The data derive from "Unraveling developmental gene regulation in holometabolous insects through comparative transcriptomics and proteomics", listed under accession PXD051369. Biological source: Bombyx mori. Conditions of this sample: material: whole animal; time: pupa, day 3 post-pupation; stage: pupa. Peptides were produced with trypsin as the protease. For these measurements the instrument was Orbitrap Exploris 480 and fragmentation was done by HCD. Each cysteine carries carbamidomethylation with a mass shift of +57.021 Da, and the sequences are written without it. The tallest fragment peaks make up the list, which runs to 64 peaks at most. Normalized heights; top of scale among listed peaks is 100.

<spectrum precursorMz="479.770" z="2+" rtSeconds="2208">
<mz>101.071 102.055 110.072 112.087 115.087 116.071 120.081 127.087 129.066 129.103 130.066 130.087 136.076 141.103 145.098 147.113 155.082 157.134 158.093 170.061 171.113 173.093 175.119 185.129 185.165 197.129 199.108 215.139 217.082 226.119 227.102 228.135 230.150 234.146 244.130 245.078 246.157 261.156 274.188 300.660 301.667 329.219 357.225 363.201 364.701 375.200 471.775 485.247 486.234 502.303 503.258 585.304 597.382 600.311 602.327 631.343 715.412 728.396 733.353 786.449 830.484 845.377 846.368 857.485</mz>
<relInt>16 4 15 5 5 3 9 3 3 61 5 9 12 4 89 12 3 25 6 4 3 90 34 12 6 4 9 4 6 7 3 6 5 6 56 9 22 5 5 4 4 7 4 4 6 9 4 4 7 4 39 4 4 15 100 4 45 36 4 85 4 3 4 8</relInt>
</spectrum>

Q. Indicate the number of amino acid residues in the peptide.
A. Residues: 9.

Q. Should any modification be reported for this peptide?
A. No reportable modification.

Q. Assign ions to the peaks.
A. y1 175.119, y2 246.157, y3 375.200, y4 503.258, y5 602.327, y5++ 301.667, y6 715.412, y7 786.449, y8 857.485, b2 173.093, b3 244.130, y1-NH3 158.093, y4-H2O 485.247, y4-NH3 486.234, y5-NH3 585.304, b2-H2O 155.082, b3-H2O 226.119, a2 145.098, AI-CO internal 157.134, AI internal 185.129, VQ internal 228.135, Q immonium 101.071, E immonium 102.055, R-NH3 immonium 112.087

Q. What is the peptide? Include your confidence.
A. TAAIVQEAR
How sure: 99%

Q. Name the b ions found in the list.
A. b2 and b3.

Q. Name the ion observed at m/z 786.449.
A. The ion y7 accounts for m/z 786.449: the last 7 residues (AIVQEAR), charge 1+.

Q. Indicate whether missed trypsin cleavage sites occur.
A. Zero.

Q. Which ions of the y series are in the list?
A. y1, y2, y3, y4, y5, y6, y7 and y8.